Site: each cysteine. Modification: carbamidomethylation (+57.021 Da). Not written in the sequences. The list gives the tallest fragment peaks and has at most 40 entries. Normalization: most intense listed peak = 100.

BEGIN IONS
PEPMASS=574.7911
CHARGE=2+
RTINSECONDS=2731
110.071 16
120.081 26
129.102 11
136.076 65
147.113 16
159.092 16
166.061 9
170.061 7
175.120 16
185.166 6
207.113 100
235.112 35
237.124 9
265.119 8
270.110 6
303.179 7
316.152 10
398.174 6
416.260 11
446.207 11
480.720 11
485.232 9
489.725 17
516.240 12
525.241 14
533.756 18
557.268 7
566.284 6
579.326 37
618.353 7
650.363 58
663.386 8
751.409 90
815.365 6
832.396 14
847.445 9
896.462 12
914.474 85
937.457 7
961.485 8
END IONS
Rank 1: SFYTAYLQR (0.99)
Elemental formula: C54H77N13O15
Theoretical neutral mass: 1147.5662 Da
Mass error: +1.3 ppm
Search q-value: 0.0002
Taxon: Homo sapiens
Explained peaks: 207.113 a2, 751.409 y6, 914.474 y7, 136.076 imm Y, 650.363 y5, 579.326 y4, 235.112 b2, 120.081 imm F, 175.120 y1, 896.462 y7-H2O, 416.260 y3, 237.124 int(YT-CO), 265.119 int(YT), 303.179 y2, 398.174 b3, 566.284 p-NH3²⁺

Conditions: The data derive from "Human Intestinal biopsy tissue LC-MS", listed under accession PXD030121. The sample is from Homo sapiens. Sample conditions: material: colon biopsy tissue; clinical group: severe ulcerative colitis; treatment: none (no infliximab history). The enzyme used for digestion was trypsin. Run on Orbitrap Exploris 480, fragmented with HCD.